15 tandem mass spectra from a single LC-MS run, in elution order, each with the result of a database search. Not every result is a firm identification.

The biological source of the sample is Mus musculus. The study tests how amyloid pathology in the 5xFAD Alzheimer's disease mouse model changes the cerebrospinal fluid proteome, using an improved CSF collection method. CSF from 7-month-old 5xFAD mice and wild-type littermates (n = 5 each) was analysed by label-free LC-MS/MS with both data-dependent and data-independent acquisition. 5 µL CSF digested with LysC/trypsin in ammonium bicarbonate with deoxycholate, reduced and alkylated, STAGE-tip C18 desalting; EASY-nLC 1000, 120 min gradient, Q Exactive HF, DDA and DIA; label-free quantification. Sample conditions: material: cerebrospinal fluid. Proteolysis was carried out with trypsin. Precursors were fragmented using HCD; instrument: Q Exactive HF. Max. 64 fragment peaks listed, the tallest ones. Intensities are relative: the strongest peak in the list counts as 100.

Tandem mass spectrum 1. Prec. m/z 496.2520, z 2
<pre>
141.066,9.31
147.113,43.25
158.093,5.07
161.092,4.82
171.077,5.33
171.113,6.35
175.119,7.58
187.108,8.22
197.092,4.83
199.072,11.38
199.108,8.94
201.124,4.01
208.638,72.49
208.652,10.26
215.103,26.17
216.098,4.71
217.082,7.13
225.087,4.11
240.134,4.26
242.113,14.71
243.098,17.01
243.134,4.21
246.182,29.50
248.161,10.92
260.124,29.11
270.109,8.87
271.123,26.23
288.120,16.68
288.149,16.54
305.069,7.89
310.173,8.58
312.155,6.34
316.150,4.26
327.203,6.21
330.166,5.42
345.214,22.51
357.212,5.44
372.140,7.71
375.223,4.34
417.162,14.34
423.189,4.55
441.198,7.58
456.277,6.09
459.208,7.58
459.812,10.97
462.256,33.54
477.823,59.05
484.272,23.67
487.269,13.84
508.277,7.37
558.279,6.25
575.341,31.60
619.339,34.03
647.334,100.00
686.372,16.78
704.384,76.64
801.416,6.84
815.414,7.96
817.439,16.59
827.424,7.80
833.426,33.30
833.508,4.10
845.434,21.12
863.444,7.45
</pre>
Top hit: [Carbamidomethyl]-TEEISEVK, 0.85
Elemental formula: C41H70N10O18; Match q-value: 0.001; Protein's organism: Mus musculus; Observed mass: 990.489 Da; Residues the ladder does not order: none
Peak annotations:
147.11 → y1+
246.18 → y2+
260.12 → a2+
270.11 → b2-H2O+
288.12 → b2+
312.16 → int EIS-H2O
316.15 → int SEV
330.17 → int EIS
357.21 → y3-H2O+
375.22 → y3+
417.16 → b3+
459.21 → int EEIS
462.26 → y4+
575.34 → y5+
686.37 → y6-H2O+
704.38 → y6+
815.41 → y7-H2O+
833.43 → y7+

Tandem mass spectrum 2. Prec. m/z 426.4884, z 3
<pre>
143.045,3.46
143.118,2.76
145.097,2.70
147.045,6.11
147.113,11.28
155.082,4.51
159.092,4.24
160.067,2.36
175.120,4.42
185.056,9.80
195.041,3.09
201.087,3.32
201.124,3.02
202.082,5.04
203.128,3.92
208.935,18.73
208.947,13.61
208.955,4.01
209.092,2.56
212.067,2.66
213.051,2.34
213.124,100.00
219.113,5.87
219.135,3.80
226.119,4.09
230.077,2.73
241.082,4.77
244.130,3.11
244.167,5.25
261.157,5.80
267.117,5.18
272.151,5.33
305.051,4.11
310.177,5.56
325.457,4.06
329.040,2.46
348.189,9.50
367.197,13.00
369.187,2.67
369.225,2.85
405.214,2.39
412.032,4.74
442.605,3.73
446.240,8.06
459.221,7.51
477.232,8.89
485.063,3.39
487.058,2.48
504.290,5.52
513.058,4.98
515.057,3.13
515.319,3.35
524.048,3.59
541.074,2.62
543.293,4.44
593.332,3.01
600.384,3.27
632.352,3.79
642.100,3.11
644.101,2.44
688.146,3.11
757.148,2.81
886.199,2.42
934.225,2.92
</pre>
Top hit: DNEEFLESNK, carrying an iron(III) ion in place of three protons (+52.911 Da) at an undetermined site, 0.90
Protein's organism: Mus musculus; Observed mass: 1276.443 Da
Peak annotations:
147.11 → y1+
202.08 → a2+
212.07 → b2-H2O+
213.05 → b2-NH3+
230.08 → b2+
244.13 → y2-NH3+
261.16 → y2+
348.19 → y3+
412.03 → b3+
459.22 → y4-H2O+
477.23 → y4+
524.05 → b4-NH3+
541.07 → b4+
688.15 → b5+

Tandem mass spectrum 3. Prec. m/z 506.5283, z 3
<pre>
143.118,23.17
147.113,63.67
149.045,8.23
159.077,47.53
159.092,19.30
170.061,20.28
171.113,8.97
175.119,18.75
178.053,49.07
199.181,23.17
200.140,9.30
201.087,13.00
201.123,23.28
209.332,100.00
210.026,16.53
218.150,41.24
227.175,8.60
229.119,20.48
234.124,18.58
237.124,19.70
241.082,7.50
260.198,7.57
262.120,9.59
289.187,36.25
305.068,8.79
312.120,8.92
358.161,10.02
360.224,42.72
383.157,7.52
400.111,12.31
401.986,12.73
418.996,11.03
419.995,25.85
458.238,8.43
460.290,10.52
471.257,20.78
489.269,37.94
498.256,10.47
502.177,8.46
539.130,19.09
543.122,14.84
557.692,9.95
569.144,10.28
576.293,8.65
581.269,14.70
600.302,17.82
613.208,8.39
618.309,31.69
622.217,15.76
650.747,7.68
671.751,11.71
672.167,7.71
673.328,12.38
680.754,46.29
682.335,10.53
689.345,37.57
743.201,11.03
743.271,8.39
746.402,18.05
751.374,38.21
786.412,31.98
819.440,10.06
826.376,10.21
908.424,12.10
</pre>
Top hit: SAVEEMEAEEAAAK with an iron(III) ion in place of three protons (+52.911 Da) (unlocalised), 0.90
Protein's organism: Mus musculus; Observed mass: 1516.563 Da
Peak annotations:
147.11 → y1+
159.08 → b2+
200.14 → y2-H2O+
201.12 → y2-NH3+
218.15 → y2+
289.19 → y3+
360.22 → y4+
471.26 → y5-H2O+
489.27 → y5+
569.14 → b5+
600.30 → y6-H2O+
618.31 → y6+
689.35 → y7+

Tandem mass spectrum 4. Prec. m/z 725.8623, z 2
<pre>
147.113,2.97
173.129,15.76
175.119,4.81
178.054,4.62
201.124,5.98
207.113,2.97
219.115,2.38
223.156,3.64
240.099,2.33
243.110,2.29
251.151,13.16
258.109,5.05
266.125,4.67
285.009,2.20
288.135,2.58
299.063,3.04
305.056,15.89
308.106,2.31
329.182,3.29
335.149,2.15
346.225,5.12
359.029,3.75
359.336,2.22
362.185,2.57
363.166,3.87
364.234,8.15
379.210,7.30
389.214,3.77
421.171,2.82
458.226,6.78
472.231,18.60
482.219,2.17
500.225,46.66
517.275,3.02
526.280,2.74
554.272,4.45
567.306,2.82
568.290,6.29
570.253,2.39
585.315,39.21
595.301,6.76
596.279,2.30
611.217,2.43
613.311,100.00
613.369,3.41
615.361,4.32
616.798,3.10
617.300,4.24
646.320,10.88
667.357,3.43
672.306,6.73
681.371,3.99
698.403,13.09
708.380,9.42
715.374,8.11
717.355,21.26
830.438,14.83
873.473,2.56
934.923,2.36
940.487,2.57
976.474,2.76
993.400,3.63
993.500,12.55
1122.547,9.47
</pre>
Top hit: SLQEYLAEQNQK, 0.99
Elemental formula: C62H99N17O23; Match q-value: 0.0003; Protein's organism: Mus musculus; Observed mass: 1449.710 Da; Residues the ladder does not order: S1-L2, N10-Q11
Peak annotations:
147.11 → y1+
173.13 → a2+
201.12 → b2+
329.18 → b3+
389.21 → y3+
421.17 → int QEY
458.23 → b4+
517.28 → y4+
616.80 → y10-H2O++
617.30 → y10-H2O++ M+1
646.32 → y5+
717.36 → y6+
830.44 → y7+
976.47 → y8-NH3+
993.50 → y8+
1122.55 → y9+

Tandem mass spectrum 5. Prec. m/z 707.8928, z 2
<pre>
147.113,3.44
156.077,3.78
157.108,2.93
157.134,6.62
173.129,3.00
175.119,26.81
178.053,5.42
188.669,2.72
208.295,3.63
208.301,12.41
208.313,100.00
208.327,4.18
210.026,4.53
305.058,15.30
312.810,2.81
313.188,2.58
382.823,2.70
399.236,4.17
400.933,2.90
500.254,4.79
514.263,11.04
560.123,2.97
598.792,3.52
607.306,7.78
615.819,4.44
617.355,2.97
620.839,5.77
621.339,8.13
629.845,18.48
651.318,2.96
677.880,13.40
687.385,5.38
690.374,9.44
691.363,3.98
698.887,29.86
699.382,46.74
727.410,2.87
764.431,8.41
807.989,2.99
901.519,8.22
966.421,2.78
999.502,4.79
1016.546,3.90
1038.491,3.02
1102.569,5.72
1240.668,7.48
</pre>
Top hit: RIEDLHLLVER with a sodium ion in place of a proton (+21.982 Da) (unlocalised), 0.25
Observed mass: 1413.771 Da
Peak annotations:
157.11 → y1-H2O+
175.12 → y1+
399.24 → b3+
514.26 → b4+
620.84 → b10++
621.34 → b10++ M+1
629.85 → y10++
698.89 → prec-H2O++
699.38 → prec-NH3++
901.52 → y7+
1016.55 → y8+
1240.67 → b10+

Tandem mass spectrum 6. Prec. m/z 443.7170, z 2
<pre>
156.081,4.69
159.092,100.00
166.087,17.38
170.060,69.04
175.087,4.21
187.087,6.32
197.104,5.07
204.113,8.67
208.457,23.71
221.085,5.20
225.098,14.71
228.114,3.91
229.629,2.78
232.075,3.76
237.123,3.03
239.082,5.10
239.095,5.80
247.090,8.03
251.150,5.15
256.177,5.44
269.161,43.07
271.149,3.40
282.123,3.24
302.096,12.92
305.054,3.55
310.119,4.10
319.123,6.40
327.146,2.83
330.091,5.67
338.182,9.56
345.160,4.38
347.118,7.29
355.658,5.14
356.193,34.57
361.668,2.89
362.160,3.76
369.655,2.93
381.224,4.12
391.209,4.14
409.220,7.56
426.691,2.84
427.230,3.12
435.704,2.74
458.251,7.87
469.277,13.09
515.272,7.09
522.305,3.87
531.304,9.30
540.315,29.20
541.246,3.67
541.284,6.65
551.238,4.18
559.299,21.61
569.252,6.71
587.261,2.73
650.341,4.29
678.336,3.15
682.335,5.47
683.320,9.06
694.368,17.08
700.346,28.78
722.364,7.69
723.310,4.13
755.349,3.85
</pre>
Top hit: WC[Carbamidomethyl]ALSHL, 0.99
Elemental formula: C40H59N11O10S; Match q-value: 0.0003; Observed mass: 885.419 Da; Residues the ladder does not order: H6-L7
Peak annotations:
159.09 → Imm-W
197.10 → int SH-CO
225.10 → int SH
232.08 → int C[Carbamidomethyl]A
251.15 → y2-H2O+
269.16 → y2+
319.12 → a2+
338.18 → y3-H2O+
345.16 → int C[Carbamidomethyl]AL
347.12 → b2+
356.19 → y3+
409.22 → int ALSH
469.28 → y4+
522.31 → y5-H2O+
540.32 → y5+
682.34 → y6-H2O+
700.35 → y6+

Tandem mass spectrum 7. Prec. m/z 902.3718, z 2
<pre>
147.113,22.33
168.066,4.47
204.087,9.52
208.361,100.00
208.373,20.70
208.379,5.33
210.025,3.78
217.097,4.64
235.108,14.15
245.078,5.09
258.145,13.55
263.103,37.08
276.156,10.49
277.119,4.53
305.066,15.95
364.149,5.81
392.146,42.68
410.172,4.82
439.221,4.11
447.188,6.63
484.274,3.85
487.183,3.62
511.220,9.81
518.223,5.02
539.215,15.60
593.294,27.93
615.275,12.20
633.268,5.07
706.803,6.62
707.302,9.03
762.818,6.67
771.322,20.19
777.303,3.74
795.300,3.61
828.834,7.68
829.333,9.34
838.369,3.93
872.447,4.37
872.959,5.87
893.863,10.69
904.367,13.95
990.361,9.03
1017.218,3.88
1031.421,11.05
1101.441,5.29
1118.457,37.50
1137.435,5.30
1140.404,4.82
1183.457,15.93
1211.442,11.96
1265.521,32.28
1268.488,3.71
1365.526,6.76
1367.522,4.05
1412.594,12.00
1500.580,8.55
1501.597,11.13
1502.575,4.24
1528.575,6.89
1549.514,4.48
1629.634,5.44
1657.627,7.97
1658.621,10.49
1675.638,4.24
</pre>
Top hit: unidentified
Observed mass: 1802.729 Da

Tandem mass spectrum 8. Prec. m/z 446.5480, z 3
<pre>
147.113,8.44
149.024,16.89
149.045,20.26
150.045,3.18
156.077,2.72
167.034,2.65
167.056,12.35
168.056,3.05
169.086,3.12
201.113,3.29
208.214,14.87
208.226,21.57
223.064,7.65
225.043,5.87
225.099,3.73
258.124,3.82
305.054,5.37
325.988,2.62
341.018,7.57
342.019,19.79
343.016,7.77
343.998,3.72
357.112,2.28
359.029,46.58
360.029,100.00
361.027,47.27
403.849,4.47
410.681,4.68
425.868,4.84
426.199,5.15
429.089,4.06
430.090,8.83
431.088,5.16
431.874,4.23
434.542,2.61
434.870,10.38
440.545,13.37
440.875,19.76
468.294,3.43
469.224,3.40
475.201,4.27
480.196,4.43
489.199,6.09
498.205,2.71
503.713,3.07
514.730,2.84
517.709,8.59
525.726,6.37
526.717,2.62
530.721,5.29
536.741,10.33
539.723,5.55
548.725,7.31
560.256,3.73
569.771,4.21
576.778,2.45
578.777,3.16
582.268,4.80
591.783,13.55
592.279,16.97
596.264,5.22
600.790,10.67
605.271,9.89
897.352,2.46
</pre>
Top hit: HSLMPMLETLK with a calcium ion in place of two protons (+37.947 Da); the site is not settled, 0.90
Protein's organism: Mus musculus; Observed mass: 1336.622 Da
Peak annotations:
147.11 → y1+
225.10 → b2+
440.55 → prec-H2O+++
440.88 → prec-NH3+++
469.22 → b4+
480.20 → b8-H2O++
489.20 → b8++
530.72 → b9-H2O++
539.72 → b9++
591.78 → y10-H2O++
592.28 → y10-NH3++
596.26 → b10++
600.79 → y10++

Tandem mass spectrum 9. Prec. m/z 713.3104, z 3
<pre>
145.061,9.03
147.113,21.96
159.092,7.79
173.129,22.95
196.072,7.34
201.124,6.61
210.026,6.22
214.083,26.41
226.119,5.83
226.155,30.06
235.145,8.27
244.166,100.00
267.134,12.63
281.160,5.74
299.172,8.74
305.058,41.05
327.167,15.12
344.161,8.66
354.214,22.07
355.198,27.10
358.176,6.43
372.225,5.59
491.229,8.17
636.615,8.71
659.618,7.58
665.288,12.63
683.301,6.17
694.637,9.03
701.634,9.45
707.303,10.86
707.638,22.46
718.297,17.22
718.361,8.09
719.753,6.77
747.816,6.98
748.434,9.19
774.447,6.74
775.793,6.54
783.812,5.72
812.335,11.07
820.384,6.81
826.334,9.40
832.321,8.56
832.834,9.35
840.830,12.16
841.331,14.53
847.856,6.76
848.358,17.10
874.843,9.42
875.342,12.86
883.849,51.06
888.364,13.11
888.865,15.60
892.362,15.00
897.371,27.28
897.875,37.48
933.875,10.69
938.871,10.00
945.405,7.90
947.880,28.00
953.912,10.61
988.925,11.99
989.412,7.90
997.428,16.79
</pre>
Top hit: GSSILNYSYPLC[Carbamidomethyl]EEDQPK + a potassium ion in place of a proton (+37.956 Da) (site open), 0.40
Observed mass: 2136.909 Da
Peak annotations:
145.06 → b2+
147.11 → y1+
214.08 → b3-H2O+
226.16 → y2-H2O+
244.17 → y2+
327.17 → b4-H2O+
354.21 → y3-H2O+
355.20 → y3-NH3+
372.23 → y3+
665.29 → y16+++
707.30 → prec-H2O+++
707.64 → prec-NH3+++
783.81 → y12++
832.32 → y13-NH3++
840.83 → y13++
841.33 → y13++ M+1
888.36 → y14-H2O++
888.87 → y14-NH3++
897.37 → y14++
897.88 → y14++ M+1
945.41 → y15-NH3++
953.91 → y15++
988.93 → y16-NH3++
997.43 → y16++

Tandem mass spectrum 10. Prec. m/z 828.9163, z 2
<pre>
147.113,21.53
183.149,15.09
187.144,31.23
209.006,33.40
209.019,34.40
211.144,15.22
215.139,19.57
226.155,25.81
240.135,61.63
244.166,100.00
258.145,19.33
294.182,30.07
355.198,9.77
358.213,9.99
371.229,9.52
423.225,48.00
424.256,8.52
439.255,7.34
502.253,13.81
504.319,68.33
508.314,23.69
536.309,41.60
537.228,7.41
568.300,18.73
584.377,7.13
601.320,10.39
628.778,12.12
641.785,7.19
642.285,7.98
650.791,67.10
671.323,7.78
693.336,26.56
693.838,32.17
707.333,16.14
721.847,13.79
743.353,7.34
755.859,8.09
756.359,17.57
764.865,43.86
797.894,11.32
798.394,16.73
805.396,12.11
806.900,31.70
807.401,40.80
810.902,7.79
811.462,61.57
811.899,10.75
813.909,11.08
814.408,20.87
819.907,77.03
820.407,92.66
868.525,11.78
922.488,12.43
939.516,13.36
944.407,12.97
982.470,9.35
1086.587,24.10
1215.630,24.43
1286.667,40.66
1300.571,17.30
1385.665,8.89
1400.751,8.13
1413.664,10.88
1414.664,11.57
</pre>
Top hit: TLFSSQIEELNLPK with a potassium ion in place of a proton (+37.956 Da); the site is not settled, 0.30
Observed mass: 1655.818 Da
Peak annotations:
147.11 → y1+
187.14 → a2+
215.14 → b2+
226.16 → y2-H2O+
244.17 → y2+
584.38 → y5+
721.85 → y12++
819.91 → prec-H2O++
820.41 → prec-NH3++
944.41 → b8+
1300.57 → b11+
1385.67 → a12+
1413.66 → b12+
1414.66 → b12+ M+1

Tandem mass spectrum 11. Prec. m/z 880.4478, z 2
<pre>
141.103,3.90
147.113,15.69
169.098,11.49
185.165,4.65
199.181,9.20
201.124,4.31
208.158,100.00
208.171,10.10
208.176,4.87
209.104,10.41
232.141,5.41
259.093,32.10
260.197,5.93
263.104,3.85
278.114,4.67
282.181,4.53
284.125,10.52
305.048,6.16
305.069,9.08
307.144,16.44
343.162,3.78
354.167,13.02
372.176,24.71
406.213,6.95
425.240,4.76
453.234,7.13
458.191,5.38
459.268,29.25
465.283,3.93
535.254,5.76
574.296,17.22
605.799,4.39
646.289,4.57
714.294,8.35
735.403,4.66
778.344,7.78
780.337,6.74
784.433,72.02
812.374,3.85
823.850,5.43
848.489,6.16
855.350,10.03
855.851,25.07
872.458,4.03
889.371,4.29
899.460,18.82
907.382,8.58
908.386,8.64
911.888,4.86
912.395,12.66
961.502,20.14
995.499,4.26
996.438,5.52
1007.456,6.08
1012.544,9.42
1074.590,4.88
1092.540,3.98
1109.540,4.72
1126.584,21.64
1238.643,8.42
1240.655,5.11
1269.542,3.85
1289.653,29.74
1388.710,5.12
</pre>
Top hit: EELVYNLDPLN[Deamidated]NLGR, 0.98
Elemental formula: C77H122N20O27; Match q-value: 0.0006; Protein's organism: Mus musculus; Observed mass: 1758.881 Da; Residues the ladder does not order: P9-L10, N12-L13, G14-R15
Peak annotations:
232.14 → y2+
259.09 → b2+
343.16 → int NLD
354.17 → b3-H2O+
372.18 → b3+
453.23 → b4-H2O+
459.27 → y4+
574.30 → y5+
784.43 → y7+
899.46 → y8+
1012.54 → y9+
1126.58 → y10+
1289.65 → y11+
1388.71 → y12+

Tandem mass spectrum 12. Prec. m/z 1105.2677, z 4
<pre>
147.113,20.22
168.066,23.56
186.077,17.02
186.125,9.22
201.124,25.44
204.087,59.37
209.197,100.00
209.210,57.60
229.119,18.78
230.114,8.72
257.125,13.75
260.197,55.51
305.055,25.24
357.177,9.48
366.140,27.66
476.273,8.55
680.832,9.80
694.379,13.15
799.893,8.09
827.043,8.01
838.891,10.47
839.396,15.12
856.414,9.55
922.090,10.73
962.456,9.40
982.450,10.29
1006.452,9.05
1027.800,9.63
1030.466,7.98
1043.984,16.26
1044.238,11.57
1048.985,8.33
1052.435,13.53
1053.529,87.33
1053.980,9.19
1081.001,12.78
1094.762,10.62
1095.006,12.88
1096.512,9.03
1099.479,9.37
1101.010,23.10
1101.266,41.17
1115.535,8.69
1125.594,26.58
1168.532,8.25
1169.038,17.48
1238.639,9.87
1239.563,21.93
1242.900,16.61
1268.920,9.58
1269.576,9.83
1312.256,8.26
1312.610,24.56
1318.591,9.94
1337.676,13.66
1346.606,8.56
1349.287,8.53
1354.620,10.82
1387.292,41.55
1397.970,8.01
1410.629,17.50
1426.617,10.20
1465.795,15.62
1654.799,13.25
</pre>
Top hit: VEQQEEILRPDTTDQGTPEFPEEELC[Carbamidomethyl]SGKPFDAFTDLK + a sodium ion in place of a proton (+21.982 Da) (site open), 0.40
Observed mass: 4417.042 Da
Peak annotations:
147.11 → y1+
201.12 → a2+
229.12 → b2+
260.20 → y2+
357.18 → b3+
476.27 → y4+
694.38 → y6+
799.89 → y14++
856.41 → b7+
922.09 → y24+++
962.46 → b17-NH3++
1027.80 → y27+++
1053.53 → y9+
1095.01 → b19++
1101.01 → prec-NH3++++
1101.27 → prec-NH3++++ M+1
1115.54 → y19++
1125.59 → b9+
1168.53 → b20++
1169.04 → b20++ M+1
1238.64 → y11+
1239.56 → y21++
1268.92 → y33+++
1318.59 → y23++
1337.68 → b11+
1354.62 → y35+++
1410.63 → b24++
1654.80 → b14+

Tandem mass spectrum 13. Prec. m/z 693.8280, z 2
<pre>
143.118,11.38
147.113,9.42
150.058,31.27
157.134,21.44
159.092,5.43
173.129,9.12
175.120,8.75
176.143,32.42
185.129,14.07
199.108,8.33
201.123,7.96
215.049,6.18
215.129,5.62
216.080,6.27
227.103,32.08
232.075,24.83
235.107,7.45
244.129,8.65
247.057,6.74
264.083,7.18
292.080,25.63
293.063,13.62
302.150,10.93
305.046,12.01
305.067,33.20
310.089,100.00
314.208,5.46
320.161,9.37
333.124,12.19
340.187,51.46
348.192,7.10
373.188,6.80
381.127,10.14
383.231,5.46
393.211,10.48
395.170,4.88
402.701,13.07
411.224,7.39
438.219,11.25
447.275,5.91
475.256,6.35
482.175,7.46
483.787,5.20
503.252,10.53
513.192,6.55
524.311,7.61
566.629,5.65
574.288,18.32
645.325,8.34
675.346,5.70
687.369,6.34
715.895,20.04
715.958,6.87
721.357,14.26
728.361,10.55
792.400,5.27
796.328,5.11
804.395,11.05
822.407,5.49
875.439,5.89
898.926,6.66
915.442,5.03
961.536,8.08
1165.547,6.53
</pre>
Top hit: ALPELYAFTAC[Carbamidomethyl]M, 0.99
Elemental formula: C63H95N13O18S2; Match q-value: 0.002; Observed mass: 1385.641 Da; Residues the ladder does not order: A1-L2, P3-E4, A7-F8
Peak annotations:
150.06 → y1+
157.13 → a2+
185.13 → b2+
292.08 → y2-H2O+
302.15 → int AFT-H2O
310.09 → y2+
320.16 → int AFT
333.12 → int TAC[Carbamidomethyl]
340.19 → int LPE
348.19 → int LYA
381.13 → y3+
383.23 → a4+
393.21 → b4-H2O+
411.22 → b4+
482.18 → y4+
503.25 → int PELY
524.31 → b5+
574.29 → int PELYA
687.37 → b6+
721.36 → int PELYAF

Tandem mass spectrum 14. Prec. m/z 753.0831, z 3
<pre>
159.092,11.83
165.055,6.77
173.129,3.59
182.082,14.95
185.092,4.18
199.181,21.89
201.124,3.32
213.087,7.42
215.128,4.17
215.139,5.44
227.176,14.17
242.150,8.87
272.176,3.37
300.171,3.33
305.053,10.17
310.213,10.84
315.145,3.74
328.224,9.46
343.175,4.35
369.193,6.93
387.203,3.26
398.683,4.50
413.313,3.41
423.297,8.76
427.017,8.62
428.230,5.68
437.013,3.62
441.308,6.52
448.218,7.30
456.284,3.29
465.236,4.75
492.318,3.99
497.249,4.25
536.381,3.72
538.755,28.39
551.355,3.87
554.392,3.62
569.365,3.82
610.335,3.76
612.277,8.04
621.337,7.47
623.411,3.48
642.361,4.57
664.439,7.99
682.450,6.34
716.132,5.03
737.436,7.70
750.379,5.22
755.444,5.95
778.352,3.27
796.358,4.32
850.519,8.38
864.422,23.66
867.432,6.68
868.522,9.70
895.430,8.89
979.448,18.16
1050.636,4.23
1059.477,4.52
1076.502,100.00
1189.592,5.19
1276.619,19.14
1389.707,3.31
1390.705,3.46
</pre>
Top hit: ILTILQWLSLPDNERPSVY, 0.99
Elemental formula: C105H165N25O30; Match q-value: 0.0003; Protein's organism: Mus musculus; Observed mass: 2256.227 Da; Residues the ladder does not order: P16-V18
Peak annotations:
159.09 → Imm-W
173.13 → int LS-CO
182.08 → y1+
185.09 → int PS
199.18 → a2+
201.12 → int LS
213.09 → int PD
215.14 → int LT
227.18 → b2+
242.15 → int LQ
272.18 → int WL-CO
300.17 → int WL
310.21 → b3-H2O+
315.15 → int QW
328.22 → b3+
369.19 → int WLS-H2O
387.20 → int WLS
413.31 → a4+
423.30 → b4-H2O+
428.23 → int LQW
441.31 → b4+
456.28 → int TILQ
465.24 → y4+
497.25 → int NERP
536.38 → b5-H2O+
538.76 → y9++
554.39 → b5+
612.28 → int PDNER
621.34 → y5+
664.44 → b6-H2O+
682.45 → b6+
750.38 → y6+
850.52 → b7-H2O+
864.42 → y7+
979.45 → y8+
1050.64 → b9-H2O+
1059.48 → y9-NH3+
1076.50 → y9+
1189.59 → y10+
1276.62 → y11+
1389.71 → y12+
1390.71 → y12+ M+1

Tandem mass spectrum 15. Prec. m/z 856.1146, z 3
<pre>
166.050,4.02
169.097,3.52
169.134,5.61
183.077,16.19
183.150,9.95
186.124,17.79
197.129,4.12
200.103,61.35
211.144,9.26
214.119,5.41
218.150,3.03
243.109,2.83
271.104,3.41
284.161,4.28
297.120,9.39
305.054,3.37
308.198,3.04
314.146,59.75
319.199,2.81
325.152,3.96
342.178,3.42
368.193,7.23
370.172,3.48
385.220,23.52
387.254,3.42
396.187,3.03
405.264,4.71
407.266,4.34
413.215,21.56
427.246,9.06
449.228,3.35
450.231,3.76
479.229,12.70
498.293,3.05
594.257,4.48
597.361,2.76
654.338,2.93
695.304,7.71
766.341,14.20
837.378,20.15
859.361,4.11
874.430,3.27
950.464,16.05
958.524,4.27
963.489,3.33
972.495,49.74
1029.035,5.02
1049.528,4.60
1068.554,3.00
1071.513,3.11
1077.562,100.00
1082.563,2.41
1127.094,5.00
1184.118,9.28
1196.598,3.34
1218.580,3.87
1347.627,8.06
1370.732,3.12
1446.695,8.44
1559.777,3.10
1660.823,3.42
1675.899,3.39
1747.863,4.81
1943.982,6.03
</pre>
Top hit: AQNVPLPVSTLVEFVIAATDC[Carbamidomethyl]TAK + a sodium ion in place of a proton (+21.982 Da) (site open), 0.90
Protein's organism: Mus musculus; Observed mass: 2565.322 Da
Peak annotations:
169.13 → int VP-CO
183.08 → b2-NH3+
183.15 → int PL-CO
186.12 → int NV-CO
197.13 → int VP
200.10 → b2+
211.14 → int PL
214.12 → int NV
218.15 → y2+
243.11 → int QN
284.16 → int PVS
297.12 → b3-NH3+
308.20 → int PLP
314.15 → b3+
319.20 → y3+
342.18 → int QNV
385.22 → a4+
396.19 → b4-NH3+
407.27 → int VPLP
413.22 → b4+
479.23 → y4+
498.29 → int PVSTL
594.26 → y5+
597.36 → int PVSTLV
695.30 → y6+
766.34 → y7+
837.38 → y8+
874.43 → y16++
950.46 → y9+
963.49 → y18-H2O++
972.50 → y18++
1029.04 → y19++
1049.53 → y10+
1068.55 → y20-H2O++
1077.56 → y20++
1127.09 → y21++
1184.12 → y22++
1196.60 → y11+
1347.63 → y12+
1370.73 → b13+
1446.70 → y13+
1559.78 → y14+
1660.82 → y15+
1747.86 → y16+
1943.98 → y18+